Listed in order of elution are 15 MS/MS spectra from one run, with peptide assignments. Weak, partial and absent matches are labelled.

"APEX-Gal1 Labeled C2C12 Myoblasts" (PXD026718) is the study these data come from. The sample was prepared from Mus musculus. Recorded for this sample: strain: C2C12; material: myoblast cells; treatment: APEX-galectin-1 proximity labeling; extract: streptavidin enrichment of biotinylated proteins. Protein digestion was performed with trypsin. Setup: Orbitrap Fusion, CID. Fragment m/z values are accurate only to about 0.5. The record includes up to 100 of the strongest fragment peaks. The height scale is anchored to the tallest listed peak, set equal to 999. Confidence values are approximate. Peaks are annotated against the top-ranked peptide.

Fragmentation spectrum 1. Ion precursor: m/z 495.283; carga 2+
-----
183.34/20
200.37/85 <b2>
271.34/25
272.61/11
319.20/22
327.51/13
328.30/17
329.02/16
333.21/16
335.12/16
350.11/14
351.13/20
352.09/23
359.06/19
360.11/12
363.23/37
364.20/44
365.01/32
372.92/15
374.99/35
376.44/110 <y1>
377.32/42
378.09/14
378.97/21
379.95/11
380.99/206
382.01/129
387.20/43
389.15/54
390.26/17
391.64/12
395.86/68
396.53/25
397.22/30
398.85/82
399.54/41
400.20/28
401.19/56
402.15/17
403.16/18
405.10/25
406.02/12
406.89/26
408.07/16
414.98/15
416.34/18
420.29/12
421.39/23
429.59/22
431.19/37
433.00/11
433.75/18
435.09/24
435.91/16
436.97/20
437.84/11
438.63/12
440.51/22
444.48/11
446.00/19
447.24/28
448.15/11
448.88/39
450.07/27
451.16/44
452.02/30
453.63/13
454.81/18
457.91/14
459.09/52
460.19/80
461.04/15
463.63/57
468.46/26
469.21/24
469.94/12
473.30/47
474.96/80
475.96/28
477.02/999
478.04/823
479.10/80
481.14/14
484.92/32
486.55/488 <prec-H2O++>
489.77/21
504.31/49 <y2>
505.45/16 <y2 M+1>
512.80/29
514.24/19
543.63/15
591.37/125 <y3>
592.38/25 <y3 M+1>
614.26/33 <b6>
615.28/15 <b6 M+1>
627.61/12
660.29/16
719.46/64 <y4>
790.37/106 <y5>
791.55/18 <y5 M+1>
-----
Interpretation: AQAQSQK[TMT6plex]
Probability correct: 98%

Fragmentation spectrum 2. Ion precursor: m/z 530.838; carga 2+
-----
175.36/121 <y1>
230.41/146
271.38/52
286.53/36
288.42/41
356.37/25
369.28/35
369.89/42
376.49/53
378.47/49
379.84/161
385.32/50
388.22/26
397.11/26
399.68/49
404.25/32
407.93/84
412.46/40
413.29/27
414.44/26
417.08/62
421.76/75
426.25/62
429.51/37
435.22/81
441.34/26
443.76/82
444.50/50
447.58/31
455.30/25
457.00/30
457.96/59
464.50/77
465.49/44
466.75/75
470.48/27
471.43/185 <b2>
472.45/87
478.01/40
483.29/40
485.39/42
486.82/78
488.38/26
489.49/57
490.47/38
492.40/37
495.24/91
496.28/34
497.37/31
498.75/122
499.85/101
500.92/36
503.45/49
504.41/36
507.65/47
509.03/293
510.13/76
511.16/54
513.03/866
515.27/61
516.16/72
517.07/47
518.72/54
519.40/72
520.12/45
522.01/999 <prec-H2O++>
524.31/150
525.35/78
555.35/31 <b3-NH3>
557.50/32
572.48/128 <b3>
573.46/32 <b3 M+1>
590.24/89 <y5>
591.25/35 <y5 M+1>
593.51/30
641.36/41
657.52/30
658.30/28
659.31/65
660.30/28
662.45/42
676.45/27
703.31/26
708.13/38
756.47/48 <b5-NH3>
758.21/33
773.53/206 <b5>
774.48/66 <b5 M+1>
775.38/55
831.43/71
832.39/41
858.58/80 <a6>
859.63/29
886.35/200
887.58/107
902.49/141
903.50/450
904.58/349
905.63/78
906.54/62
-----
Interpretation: K[TMT6plex]LTSNLR
Probability correct: 60%
Alternative assignments: another sequence or form (confidence 40%)

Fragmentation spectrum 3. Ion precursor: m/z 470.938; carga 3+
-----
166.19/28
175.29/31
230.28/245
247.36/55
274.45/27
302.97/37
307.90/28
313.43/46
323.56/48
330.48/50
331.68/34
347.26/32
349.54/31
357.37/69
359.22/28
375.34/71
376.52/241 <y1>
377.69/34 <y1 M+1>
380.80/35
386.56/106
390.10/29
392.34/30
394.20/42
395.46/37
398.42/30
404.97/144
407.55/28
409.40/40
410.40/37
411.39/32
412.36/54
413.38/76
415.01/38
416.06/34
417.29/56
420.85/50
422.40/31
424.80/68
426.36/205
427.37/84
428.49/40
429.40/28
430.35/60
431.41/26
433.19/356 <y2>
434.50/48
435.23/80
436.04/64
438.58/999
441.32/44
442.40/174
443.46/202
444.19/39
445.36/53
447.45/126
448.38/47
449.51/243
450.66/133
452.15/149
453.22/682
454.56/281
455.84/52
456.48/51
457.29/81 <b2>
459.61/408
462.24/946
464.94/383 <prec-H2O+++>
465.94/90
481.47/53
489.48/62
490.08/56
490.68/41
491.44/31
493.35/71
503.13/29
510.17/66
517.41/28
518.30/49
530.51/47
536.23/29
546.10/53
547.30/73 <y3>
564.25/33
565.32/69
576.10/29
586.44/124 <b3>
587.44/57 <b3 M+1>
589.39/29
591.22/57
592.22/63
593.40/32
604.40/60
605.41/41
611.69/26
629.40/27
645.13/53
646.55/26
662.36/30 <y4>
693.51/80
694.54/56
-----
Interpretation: K[TMT6plex]VEYDNGK[TMT6plex]
Probability correct: 60%
Alternative assignments: another sequence or form (confidence 40%)

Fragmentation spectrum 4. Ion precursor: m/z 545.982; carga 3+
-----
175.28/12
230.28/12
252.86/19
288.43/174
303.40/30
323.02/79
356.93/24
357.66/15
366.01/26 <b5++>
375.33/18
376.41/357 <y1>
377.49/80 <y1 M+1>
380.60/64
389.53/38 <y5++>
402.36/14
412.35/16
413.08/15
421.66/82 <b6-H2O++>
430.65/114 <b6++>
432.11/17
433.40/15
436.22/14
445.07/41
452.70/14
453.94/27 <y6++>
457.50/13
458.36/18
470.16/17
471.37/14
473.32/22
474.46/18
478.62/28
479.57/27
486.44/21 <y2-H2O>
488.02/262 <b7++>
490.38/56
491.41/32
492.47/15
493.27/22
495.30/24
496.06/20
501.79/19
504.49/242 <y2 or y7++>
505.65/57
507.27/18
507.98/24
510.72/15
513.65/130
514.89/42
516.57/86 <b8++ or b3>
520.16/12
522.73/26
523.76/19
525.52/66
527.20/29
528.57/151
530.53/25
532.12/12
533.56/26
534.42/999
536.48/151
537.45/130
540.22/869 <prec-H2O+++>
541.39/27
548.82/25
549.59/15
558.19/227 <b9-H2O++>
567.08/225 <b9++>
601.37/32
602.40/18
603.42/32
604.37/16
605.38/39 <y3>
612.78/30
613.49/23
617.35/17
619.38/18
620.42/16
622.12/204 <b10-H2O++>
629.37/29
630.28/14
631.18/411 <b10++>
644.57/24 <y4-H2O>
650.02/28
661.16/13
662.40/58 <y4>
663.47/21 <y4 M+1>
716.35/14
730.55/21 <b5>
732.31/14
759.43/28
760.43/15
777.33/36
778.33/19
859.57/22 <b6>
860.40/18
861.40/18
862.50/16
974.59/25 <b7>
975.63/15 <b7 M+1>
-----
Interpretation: K[TMT6plex]GTLTEDGTQK[TMT6plex]
Probability correct: 80%
Alternative assignments: [TMT6plex]-KGTLTEDGTQK[TMT6plex] (confidence 5%); another sequence or form (confidence 15%)

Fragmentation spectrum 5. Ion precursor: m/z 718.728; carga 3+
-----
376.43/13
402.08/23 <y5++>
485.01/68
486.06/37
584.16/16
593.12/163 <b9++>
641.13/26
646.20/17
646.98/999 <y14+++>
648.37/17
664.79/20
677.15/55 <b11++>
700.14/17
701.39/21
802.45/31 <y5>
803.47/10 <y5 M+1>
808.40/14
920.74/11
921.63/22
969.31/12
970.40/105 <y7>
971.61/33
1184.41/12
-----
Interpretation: SEPPESEAK[TMT6plex]PAPTEVK[TMT6plex]
Probability correct: 99%

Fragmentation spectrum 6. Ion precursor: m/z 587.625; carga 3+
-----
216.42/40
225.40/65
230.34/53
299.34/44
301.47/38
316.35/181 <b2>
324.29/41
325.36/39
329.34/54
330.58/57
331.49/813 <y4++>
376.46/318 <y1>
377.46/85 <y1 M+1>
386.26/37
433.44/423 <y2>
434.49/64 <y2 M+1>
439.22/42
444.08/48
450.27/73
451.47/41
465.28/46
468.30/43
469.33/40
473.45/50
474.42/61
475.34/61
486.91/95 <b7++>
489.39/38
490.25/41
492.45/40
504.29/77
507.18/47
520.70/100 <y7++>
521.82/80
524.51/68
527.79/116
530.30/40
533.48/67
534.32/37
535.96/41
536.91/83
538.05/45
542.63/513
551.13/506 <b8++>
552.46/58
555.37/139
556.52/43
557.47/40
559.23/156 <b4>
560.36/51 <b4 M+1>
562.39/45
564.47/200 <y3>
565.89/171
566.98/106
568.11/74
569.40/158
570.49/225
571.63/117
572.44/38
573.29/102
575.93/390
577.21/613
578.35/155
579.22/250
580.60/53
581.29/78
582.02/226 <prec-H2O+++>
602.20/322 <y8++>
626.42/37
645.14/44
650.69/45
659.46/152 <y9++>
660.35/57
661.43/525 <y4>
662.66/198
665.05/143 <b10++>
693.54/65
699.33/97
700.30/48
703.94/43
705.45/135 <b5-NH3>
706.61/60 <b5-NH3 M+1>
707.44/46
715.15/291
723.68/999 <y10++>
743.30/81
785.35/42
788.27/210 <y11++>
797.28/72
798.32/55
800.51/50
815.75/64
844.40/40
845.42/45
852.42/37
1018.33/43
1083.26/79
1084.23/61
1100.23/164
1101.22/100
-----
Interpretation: WEQDYHLQPMGK[TMT6plex]
Probability correct: 99%

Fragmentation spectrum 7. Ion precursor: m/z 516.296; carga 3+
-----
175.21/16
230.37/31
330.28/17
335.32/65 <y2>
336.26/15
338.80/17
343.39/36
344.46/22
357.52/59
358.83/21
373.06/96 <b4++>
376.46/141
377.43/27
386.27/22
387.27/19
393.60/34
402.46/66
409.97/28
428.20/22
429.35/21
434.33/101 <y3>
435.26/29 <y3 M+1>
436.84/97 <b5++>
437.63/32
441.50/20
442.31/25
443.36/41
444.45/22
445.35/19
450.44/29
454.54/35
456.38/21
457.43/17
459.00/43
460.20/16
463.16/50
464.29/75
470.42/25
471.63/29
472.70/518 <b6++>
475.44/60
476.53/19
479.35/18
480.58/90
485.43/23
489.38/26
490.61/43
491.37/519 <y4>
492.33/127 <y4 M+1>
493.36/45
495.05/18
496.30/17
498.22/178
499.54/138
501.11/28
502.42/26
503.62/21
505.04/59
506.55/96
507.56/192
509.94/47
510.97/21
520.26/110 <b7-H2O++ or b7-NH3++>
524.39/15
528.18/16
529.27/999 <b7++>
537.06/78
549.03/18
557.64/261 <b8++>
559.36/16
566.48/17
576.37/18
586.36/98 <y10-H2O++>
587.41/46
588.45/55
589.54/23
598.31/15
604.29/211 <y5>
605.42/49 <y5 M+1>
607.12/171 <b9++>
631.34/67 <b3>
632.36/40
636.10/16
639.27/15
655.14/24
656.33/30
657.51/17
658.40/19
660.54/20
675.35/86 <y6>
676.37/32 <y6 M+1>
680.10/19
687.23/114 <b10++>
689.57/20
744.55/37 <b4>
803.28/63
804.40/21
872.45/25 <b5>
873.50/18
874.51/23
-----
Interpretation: K[TMT6plex]SWIQALGVC[Carbamidomethyl]R
Probability correct: 80%
Alternative assignments: [TMT6plex]-KSWIQALGVC[Carbamidomethyl]R (confidence 15%)

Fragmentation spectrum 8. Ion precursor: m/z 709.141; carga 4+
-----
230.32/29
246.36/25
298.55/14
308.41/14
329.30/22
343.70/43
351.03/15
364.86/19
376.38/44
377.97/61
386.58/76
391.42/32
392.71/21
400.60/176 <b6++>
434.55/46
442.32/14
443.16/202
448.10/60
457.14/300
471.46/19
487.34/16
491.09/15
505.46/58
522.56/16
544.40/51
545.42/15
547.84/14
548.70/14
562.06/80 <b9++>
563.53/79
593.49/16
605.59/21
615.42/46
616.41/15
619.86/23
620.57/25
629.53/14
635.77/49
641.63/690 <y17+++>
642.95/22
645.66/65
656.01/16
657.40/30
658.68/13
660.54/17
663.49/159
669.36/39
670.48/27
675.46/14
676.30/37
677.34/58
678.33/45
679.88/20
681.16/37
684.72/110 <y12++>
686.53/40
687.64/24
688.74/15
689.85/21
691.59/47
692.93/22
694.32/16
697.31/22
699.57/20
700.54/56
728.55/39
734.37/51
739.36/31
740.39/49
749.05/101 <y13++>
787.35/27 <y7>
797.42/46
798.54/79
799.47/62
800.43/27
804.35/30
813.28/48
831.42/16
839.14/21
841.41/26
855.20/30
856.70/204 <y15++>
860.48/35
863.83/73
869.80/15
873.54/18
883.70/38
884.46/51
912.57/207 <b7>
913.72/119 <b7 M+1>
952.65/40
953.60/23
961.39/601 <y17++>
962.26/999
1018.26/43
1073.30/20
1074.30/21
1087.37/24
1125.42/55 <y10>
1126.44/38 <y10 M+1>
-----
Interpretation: IAAGEK[TMT6plex]IPLSQEEIPLQGHAFEAR
Probability correct: 99%

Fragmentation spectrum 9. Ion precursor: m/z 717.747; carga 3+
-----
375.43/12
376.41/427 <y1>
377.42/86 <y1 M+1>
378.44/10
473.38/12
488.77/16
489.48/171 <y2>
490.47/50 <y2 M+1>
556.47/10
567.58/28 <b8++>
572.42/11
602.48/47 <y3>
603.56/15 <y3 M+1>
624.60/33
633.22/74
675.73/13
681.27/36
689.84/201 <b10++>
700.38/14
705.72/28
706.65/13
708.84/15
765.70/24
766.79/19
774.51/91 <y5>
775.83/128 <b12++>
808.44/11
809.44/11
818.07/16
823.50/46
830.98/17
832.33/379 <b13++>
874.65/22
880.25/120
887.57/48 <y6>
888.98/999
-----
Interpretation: [TMT6plex]-KAYVEANQMLGDLIK[TMT6plex]
Probability correct: 40%
Alternative assignments: K[TMT6plex]AYVEANQMLGDLIK[TMT6plex] (confidence 35%); another sequence or form (confidence 25%)

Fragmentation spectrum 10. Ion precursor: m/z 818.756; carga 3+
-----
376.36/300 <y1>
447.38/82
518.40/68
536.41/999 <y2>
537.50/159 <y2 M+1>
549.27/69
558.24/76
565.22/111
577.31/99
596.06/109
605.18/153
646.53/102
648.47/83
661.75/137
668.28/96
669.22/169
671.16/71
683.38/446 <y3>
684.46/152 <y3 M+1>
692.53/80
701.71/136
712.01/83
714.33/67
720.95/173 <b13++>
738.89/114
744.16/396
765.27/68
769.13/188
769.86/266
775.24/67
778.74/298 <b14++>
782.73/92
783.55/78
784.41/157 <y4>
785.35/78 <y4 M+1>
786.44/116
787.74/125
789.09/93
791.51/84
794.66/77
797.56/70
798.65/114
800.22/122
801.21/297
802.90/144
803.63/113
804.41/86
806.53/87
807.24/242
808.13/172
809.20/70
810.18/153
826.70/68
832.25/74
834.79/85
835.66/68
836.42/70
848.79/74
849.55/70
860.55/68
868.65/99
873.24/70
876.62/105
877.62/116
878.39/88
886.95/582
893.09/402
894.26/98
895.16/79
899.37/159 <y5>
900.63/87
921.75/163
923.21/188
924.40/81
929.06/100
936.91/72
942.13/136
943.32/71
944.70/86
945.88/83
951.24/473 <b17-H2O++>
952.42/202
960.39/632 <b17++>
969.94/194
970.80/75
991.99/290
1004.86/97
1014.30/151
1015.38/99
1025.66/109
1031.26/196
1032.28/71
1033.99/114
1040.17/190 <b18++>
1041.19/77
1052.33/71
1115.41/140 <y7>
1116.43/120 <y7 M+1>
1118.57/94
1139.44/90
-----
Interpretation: VIHLQFNSISSLTDDTFC[Carbamidomethyl]K[TMT6plex]
Probability correct: 99%

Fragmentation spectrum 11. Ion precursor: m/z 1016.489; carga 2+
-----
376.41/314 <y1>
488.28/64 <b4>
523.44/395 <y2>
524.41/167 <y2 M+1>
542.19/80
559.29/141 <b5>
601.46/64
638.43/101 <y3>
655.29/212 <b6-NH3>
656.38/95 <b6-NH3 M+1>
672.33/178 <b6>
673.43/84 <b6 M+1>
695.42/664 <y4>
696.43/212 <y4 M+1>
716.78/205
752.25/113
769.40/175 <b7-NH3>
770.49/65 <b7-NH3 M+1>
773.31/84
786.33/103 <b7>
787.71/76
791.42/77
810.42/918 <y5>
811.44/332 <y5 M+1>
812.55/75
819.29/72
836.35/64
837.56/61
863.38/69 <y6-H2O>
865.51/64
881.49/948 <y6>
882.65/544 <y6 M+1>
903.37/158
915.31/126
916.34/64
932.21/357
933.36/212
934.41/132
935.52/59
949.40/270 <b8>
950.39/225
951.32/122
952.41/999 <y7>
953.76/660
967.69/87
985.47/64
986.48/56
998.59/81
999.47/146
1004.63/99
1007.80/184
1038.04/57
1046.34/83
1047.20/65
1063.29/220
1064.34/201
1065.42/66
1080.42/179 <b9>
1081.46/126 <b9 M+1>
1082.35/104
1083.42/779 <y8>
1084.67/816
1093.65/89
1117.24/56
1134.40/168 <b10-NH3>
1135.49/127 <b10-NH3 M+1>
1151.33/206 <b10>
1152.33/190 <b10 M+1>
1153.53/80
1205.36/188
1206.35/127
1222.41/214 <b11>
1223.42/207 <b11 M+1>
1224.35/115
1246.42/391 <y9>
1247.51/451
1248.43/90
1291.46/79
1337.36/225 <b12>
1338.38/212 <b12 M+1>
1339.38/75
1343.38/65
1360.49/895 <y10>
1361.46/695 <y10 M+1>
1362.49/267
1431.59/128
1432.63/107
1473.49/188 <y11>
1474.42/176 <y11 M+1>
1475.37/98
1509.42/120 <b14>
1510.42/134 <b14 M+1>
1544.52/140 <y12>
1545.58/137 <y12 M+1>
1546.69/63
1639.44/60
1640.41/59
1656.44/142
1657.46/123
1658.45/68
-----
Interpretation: LNMEAINYMAADGDFK[TMT6plex]
Probability correct: 99%

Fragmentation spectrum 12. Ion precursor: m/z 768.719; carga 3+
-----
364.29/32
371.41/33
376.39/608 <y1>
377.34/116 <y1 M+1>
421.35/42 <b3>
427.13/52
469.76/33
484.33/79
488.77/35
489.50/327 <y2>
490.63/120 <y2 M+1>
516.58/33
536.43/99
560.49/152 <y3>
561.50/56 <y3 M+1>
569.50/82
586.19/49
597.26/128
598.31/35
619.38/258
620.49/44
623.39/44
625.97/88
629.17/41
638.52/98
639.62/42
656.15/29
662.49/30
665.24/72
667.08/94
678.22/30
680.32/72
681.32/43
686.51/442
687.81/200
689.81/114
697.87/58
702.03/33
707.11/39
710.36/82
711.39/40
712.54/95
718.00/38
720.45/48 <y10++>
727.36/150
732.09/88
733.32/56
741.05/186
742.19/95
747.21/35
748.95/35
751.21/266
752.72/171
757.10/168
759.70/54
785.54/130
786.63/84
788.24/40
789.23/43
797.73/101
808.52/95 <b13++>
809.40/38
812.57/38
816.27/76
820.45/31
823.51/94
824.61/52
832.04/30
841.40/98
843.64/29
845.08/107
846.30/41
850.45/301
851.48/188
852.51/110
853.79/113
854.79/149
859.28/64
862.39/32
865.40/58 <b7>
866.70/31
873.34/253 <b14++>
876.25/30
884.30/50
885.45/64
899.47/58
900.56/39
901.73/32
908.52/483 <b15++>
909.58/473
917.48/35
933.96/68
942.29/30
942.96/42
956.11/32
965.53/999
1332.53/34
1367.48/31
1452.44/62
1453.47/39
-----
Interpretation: EYQPFSLQC[Carbamidomethyl]EAVYEALK[TMT6plex]
Probability correct: 85%
Alternative assignments: another sequence or form (confidence 15%)

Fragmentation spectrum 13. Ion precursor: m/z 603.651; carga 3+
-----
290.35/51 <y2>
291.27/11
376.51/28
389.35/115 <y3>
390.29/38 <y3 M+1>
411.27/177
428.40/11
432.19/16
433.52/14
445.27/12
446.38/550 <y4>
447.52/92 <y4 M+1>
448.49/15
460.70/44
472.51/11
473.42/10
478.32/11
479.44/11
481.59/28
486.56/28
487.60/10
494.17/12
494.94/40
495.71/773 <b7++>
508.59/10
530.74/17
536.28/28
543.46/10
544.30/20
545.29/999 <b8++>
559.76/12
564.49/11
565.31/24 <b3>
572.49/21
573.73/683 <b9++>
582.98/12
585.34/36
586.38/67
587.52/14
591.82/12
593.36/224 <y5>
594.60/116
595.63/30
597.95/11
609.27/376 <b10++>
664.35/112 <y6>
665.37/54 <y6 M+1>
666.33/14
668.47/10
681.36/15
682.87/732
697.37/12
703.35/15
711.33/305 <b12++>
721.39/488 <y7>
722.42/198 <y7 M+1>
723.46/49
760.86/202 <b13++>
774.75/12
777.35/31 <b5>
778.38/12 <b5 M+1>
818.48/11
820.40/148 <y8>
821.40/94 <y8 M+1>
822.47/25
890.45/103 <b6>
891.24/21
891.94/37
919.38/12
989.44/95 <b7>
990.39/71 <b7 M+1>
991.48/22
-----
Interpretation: [TMT6plex]-N[Deamidated]GYPDLVVGAFGVDR
Probability correct: 95%

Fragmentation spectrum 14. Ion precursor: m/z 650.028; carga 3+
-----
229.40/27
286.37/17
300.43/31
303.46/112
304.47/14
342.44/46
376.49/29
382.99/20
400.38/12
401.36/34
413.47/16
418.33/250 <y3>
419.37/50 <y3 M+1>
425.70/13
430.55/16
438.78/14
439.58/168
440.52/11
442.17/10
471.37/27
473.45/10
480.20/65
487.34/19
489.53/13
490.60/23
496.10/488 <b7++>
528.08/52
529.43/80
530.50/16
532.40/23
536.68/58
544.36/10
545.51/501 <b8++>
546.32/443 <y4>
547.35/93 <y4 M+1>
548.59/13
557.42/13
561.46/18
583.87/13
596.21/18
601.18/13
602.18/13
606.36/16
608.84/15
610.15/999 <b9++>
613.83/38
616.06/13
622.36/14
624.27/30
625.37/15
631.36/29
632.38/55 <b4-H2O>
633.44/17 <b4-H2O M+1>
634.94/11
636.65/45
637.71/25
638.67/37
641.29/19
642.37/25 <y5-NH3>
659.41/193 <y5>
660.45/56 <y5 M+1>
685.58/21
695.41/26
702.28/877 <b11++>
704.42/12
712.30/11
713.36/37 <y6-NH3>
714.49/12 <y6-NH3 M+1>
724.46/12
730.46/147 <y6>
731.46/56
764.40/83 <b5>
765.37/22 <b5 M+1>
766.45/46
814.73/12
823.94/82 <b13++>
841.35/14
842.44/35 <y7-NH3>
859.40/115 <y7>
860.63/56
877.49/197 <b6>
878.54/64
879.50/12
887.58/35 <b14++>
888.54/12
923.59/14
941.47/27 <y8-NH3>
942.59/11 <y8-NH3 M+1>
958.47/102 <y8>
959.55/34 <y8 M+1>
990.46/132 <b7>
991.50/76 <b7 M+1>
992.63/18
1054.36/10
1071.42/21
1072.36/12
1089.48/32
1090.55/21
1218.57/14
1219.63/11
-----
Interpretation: [TMT6plex]-GVTYNIIVEALQN[Deamidated]QR
Probability correct: 70%
Alternative assignments: [TMT6plex]-GVTYNIIVEALQNQ[Deamidated]R (confidence 15%); [TMT6plex]-GVTYNIIVEALQ[Deamidated]NQR (confidence 15%)

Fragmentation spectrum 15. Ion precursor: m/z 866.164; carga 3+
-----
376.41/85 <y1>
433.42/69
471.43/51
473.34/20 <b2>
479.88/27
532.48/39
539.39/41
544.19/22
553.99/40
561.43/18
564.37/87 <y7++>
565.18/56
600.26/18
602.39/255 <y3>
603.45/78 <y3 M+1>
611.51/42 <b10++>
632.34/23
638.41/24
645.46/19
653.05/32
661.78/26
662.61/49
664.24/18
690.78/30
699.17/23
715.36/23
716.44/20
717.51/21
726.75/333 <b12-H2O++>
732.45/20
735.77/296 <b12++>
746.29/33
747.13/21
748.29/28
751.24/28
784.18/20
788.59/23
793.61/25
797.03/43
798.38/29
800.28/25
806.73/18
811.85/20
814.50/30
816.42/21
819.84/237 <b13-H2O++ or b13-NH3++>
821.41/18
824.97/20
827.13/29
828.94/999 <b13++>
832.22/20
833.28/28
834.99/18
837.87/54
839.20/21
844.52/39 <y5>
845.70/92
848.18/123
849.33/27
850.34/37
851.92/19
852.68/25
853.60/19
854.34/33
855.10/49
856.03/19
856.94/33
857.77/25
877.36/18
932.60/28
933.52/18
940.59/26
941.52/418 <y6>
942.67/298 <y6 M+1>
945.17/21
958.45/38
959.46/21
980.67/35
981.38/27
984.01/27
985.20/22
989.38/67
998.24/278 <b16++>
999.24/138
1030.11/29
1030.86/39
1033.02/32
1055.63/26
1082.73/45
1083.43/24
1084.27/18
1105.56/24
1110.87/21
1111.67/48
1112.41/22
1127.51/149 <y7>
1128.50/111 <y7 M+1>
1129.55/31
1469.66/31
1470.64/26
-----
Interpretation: DK[TMT6plex]PTGPLLVATFWPELPEK[TMT6plex]
Probability correct: 99%